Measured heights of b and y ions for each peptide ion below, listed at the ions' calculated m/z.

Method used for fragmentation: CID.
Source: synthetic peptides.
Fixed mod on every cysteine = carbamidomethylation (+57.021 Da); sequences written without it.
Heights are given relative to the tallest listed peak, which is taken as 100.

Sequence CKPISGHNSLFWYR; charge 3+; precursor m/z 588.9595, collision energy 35
289.1329 5 b2+
338.1823 3 y2+
390.6947 7 b7++
447.7162 10 b8++
491.2322 6 b9++
493.2481 1 y7++
524.2616 5 y3+
547.7742 9 b10++
561.7776 2 y8++
621.3084 3 b11++
633.8044 6 y10++
643.3232 1 b6+
671.3300 14 y4+
690.3464 2 y11++
714.3481 2 b12++
738.8727 100 y12++
784.4141 6 y5+
795.8798 2 b13++
871.4461 7 y6+
985.4890 7 y7+

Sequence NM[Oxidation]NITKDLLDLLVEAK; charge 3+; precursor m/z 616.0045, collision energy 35
218.1499 9 y2+
262.0856 20 b2+
280.1761 1 y5++
336.7182 1 y6++
347.1925 11 y3+
359.6812 4 b6++
376.1285 4 b3+
394.2316 2 y7++
417.1947 5 b7++
446.2609 43 y4+
450.7737 15 y8++
473.7368 20 b8++
489.2126 5 b4+
507.3157 15 y9++
530.2788 48 b9++
559.3450 57 y5+
564.8292 10 y10++
587.7922 63 b10++
590.2603 13 b5+
644.3343 25 b11++
672.4291 28 y6+
679.4005 7 y12++
700.8763 27 b12++
718.3552 5 b6+
750.4105 12 b13++
787.4560 78 y7+
792.9640 100 y14++
814.9318 11 b14++
833.3822 8 b7+
850.4504 7 b15++
866.4817 10 y15++
900.5400 23 y8+
946.4662 10 b8+
1013.6241 4 y9+
1059.5503 3 b9+
1128.6511 1 y10+
1174.5773 2 b10+

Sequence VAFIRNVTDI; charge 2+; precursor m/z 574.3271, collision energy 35
171.1128 3 b2+
247.1288 15 y2+
318.1812 7 b3+
348.1765 17 y3+
400.7425 6 b7++
415.7402 3 y7++
431.2653 6 b4+
447.2449 3 y4+
451.2664 8 b8++
489.2744 28 y8++
508.7798 100 b9++
524.7929 8 y9++
561.2878 14 y5+
587.3664 11 b5+
701.4093 5 b6+
717.3890 17 y6+
800.4777 45 b7+
830.4730 14 y7+
901.5254 44 b8+
977.5414 23 y8+
1016.5524 17 b9+
1048.5786 3 y9+

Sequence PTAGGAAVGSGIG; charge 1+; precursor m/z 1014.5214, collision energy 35
384.1878 2 b5+
390.1983 1 y5+
455.2249 10 b6+
489.2667 1 y6+
526.2620 28 b7+
560.3038 4 y7+
625.3304 43 b8+
631.3409 1 y8+
682.3519 5 b9+
745.3839 1 y10+
769.3839 17 b10+
816.4210 9 y11+
826.4053 15 b11+
917.4687 4 y12+
939.4894 100 b12+

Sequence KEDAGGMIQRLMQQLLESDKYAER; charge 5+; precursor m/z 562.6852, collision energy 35
345.1498 3 b7++
362.8502 2 b10+++
370.8524 4 y9+++
373.1718 2 b3+
375.1987 1 y3+
391.1956 2 y6++
400.5449 2 b11+++
401.6918 11 b8++
408.5471 2 y10+++
434.7116 4 y7++
444.2089 5 b4+
451.2332 4 y11+++
465.7211 4 b9++
486.9113 16 b13+++
493.9195 6 y12+++
499.2329 24 y8++
501.2303 5 b5+
529.5974 30 b14+++
537.5996 5 y13+++
538.2620 5 y4+
543.7717 10 b10++
555.7749 53 y9++
567.2921 1 b15+++
575.2943 2 y14+++
600.3137 21 b11++
604.9868 8 b16+++
612.3170 31 y10++
627.3280 16 y15+++
648.0010 2 b17+++
666.3569 27 y5+
670.0142 100 y16+++
676.3463 28 y11++
677.0117 9 b18+++
689.2923 33 b7+
707.7089 56 y17+++
729.8632 6 b13++
740.3755 11 y12++
751.3890 6 y18+++
758.0523 1 b20+++
770.3962 4 y19+++
793.8925 35 b14++
802.3763 4 b8+
805.8958 4 y13++
850.4346 8 b15++
851.4247 3 y22+++

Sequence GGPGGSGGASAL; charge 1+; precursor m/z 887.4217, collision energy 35
326.1459 3 b5+
413.1779 5 b6+
470.1994 5 b7+
475.2511 6 y6+
527.2208 5 b8+
562.2831 32 y7+
598.2579 14 b9+
619.3046 6 y8+
676.3260 5 y9+
685.2900 22 b10+
756.3271 54 b11+
773.3788 100 y10+
830.4003 3 y11+

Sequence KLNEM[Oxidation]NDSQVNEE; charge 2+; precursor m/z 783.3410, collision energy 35
277.1030 2 y2+
356.2292 2 b3+
373.6787 2 b6++
391.1460 10 y3+
485.2718 2 b4+
490.2144 5 y4+
588.2717 3 b10++
618.2729 3 y5+
632.3073 3 b5+
645.2932 6 b11++
705.3050 3 y6+
709.8145 100 b12++
746.3502 3 b6+
820.3319 1 y7+
861.3771 6 b7+
934.3748 2 y8+
948.4091 6 b8+
1076.4677 19 b9+
1081.4103 1 y9+
1175.5361 43 b10+
1289.5791 11 b11+
1324.4957 1 y11+